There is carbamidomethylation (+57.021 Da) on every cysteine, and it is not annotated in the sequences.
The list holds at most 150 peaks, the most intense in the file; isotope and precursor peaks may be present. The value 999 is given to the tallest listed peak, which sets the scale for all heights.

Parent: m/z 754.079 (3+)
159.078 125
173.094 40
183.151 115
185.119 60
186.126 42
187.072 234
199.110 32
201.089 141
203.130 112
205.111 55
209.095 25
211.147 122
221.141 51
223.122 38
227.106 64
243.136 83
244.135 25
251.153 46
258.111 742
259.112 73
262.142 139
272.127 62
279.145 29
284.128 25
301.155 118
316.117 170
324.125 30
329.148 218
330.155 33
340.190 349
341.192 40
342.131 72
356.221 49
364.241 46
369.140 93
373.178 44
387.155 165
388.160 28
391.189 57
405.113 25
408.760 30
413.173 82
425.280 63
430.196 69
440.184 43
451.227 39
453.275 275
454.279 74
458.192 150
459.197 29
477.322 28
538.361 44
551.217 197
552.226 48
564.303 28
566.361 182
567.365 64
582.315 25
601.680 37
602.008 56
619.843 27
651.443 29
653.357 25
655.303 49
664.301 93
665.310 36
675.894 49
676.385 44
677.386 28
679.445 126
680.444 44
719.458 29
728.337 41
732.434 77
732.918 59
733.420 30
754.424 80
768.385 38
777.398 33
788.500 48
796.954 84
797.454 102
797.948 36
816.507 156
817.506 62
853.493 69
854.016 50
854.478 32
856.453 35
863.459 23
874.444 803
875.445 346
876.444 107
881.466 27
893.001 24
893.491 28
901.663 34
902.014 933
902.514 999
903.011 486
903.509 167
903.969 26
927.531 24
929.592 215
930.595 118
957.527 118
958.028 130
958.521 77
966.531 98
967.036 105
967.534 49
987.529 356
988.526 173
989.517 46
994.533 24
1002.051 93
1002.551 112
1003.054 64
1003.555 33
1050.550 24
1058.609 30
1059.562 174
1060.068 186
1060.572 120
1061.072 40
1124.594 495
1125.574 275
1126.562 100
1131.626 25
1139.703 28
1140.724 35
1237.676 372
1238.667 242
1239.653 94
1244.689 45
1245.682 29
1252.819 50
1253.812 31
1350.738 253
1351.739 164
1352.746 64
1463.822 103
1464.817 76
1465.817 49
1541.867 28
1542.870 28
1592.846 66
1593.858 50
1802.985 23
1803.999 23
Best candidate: AADAEPLEIILHLPLLCEDK (near certain)
Modified residues: only the fixed ones
Formula: C101H166N24O32S
Theoretical neutral mass: 2259.1821 Da
Explained intensity: 78%
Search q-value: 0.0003
Source protein: NHP2-like protein 1 (SNU13, P55769)
Matched peaks:
* 262.142 = y2
* 391.189 = y3
* 551.217 = y4
* 664.301 = y5
* 777.398 = y6
* 874.444 = y7
* 987.529 = y8
* 1124.594 = y9
* 1237.676 = y10
* 1350.738 = y11
* 675.894 = y11++
* 1463.822 = y12
* 732.434 = y12++
* 1592.846 = y13
* 796.954 = y13++
* 853.493 = y14++
* 902.014 = y15++
* 966.531 = y16++
* 1002.051 = y17++
* 1059.562 = y18++
* 258.111 = b3
* 329.148 = b4
* 458.192 = b5
* 244.135 = y2-H2O
* 373.178 = y3-H2O
* 893.001 = y15-H2O++
* 893.491 = y15-NH3++
* 957.527 = y16-H2O++
* 1050.550 = y18-H2O++
* 440.184 = b5-H2O
* 301.155 = a4
* 430.196 = a5
* 159.078 = internal-AD-CO
* 173.094 = internal-AE-CO
* 183.151 = internal-PL-CO
* 187.072 = internal-AD
* 199.110 = internal-EP-CO
* 201.089 = internal-AE
* 209.095 = internal-EP-H2O
* 211.147 = internal-PL
* 227.106 = internal-EP
* 243.136 = internal-LE
* 251.153 = internal-LH
* 316.117 = internal-DAE
* 340.190 = internal-EPL
* 356.221 = internal-LEI
* 387.155 = internal-ADAE
* 405.113 = internal-CED
* 413.173 = internal-DAEP
* 453.275 = internal-PLEI
* 477.322 = internal-IILH
* 566.361 = internal-PLEII
* 679.445 = internal-PLEIIL
* 728.337 = internal-PLLCED
* 259.112 = b3 iso1
* 330.155 = b4 iso1
* 341.192 = internal-EPL iso1
* 388.160 = internal-ADAE iso1
* 454.279 = internal-PLEI iso1
* 459.197 = b5 iso1
* 567.365 = internal-PLEII iso1
* 665.310 = y5 iso1
* 680.444 = internal-PLEIIL iso1
* 797.454 = y13++ iso1
* 875.445 = y7 iso1
* 876.444 = y7 iso2
* 902.514 = y15++ iso1
* 903.011 = y15++ iso2
* 903.509 = y15++ iso3
* 958.028 = y16-H2O++ iso1
* 958.521 = y16-H2O++ iso2
* 967.036 = y16++ iso1
* 967.534 = y16++ iso2
* 988.526 = y8 iso1
* 1002.551 = y17++ iso1
* 1003.054 = y17++ iso2
* 1003.555 = y17++ iso3
* 1060.068 = y18++ iso1
* 1060.572 = y18++ iso2
* 1061.072 = y18++ iso3
* 1351.739 = y11 iso1
* 1352.746 = y11 iso2
* 1464.817 = y12 iso1
* 1465.817 = y12 iso2
* 1593.858 = y13 iso1

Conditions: The sample comes from Homo sapiens. Conditions of this sample: strain: HK-2; material: cells; treatment: sodium oxalate. The sample was digested using trypsin. Instrument used: Q Exactive. Fragmentation used: HCD.